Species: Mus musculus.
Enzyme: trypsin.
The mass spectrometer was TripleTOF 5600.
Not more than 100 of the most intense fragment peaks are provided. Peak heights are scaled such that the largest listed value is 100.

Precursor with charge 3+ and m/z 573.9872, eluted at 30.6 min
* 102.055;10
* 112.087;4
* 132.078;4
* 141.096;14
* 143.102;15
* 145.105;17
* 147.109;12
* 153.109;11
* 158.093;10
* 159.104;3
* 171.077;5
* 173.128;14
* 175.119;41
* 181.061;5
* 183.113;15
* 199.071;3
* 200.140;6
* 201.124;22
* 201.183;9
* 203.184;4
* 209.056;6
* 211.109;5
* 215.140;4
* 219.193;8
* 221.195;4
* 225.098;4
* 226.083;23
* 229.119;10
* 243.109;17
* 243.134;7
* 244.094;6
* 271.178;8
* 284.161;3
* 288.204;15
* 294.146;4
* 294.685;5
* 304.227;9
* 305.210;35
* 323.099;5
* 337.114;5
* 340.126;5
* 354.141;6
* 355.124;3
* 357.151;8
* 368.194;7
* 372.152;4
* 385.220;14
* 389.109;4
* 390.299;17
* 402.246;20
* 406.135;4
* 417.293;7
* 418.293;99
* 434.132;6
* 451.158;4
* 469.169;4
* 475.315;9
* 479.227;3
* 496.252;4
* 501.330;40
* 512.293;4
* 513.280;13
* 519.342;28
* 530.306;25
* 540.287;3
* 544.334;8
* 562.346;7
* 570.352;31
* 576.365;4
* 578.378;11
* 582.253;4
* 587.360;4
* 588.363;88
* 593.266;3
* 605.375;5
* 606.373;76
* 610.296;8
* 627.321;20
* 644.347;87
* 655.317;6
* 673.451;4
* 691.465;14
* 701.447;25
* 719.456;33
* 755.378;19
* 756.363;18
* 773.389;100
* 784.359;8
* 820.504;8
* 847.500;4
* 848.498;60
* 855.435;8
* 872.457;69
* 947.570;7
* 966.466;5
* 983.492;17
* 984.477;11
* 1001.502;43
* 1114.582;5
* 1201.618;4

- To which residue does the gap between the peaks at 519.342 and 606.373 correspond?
  It works out to 87.031, which fits serine (S) (residue mass 87.032).

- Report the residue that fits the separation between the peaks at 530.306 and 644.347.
  Subtraction gives 114.041, which matches the residue mass of asparagine (N) (114.043).

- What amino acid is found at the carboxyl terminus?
  That is arginine (R).

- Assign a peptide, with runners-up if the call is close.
  (itraq8)-ITSLEVENQNLR
P(correct): 99%

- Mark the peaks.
  y1 at 175.119, y2 at 288.204, y3 at 402.246, y4 at 530.306, y5 at 644.347, y6 at 773.389, y7 at 872.457, y8 at 1001.502, y9 at 1114.582, y10 at 1201.618, b1 at 418.293, b2 at 519.342, b3 at 606.373, b4 at 719.456, b5 at 848.498, b6 at 947.570, y1-NH3 at 158.093, y2-NH3 at 271.178, y3-NH3 at 385.220, y4-H2O at 512.293, y4-NH3 at 513.280, y5-NH3 at 627.321, y6-H2O at 755.378, y6-NH3 at 756.363, y7-NH3 at 855.435, y8-H2O at 983.492, y8-NH3 at 984.477, b2-H2O at 501.330, b3-H2O at 588.363, b4-H2O at 701.447, a1 at 390.299, a3 at 578.378, a4 at 691.465, a5 at 820.504, int. SL-CO at 173.128, int. SL-H2O at 183.113, int. SL at 201.124, int. EV-H2O at 211.109, int. LE-CO at 215.140, int. EN-H2O at 226.083, int. EV at 229.119, int. NQ at 243.109, int. LE at 243.134, int. EN at 244.094, int. ENQ-H2O at 354.141, int. NQN at 357.151, int. ENQ at 372.152, immonium E at 102.055, immonium R-NH3 at 112.087, tag ion at 305.210

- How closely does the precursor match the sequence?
  Expected m/z 573.9896; deviation -4.2 ppm.

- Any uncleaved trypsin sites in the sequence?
  None present.